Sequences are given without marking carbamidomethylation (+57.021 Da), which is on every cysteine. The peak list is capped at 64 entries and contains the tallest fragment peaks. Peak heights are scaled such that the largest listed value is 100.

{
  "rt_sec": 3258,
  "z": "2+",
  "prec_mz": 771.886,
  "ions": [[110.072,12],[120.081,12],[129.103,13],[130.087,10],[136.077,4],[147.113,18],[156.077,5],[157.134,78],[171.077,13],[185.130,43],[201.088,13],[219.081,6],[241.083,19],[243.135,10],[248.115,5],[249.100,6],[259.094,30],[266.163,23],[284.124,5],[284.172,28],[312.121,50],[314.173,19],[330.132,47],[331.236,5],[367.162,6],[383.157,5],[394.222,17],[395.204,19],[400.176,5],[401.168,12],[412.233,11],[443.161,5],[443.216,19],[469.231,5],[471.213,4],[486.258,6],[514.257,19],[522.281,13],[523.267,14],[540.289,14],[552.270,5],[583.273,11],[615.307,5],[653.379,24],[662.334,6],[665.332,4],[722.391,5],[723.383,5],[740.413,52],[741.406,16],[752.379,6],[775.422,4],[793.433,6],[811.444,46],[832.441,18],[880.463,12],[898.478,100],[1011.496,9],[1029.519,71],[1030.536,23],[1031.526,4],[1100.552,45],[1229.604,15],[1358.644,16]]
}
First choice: AIEEAMSASLQQHK, probability 0.99
Molecular formula: C64H107N19O23S
Calculated monoisotopic mass: 1541.7508 Da
Explained intensity: 83%
Cleavages seen: 12 of 13
Taxon: Homo sapiens
Neutral mass: 1541.757 Da
Residues the ladder does not order: A1-I2
Fragment assignments: imm(H) 110.072; y1-H2O 129.103; y1-NH3 130.087; y1 147.113; a2 157.134; b2 185.130; int(EA) 201.088; int(MS) 219.081; int(EE-H2O) 241.083; int(IE) 243.135; int(EE) 259.094; y2-H2O 266.163; y2 284.172; int(EEA-H2O) 312.121; b3 314.173; int(EEA) 330.132; y3-H2O 394.222; y3-NH3 395.204; y3 412.233; b4 443.216; a5 486.258; b5 514.257; y4-H2O 522.281; y4-NH3 523.267; y4 540.289; y11(2+) 615.307; y5 653.379; y6-H2O 722.391; y6-NH3 723.383; y6 740.413; y7-H2O 793.433; y7 811.444; y8-H2O 880.463; y8 898.478; y9-H2O 1011.496; y9 1029.519; y10 1100.552; y11 1229.604; y12 1358.644

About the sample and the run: The sample was obtained from Homo sapiens. Ions fragmented via HCD.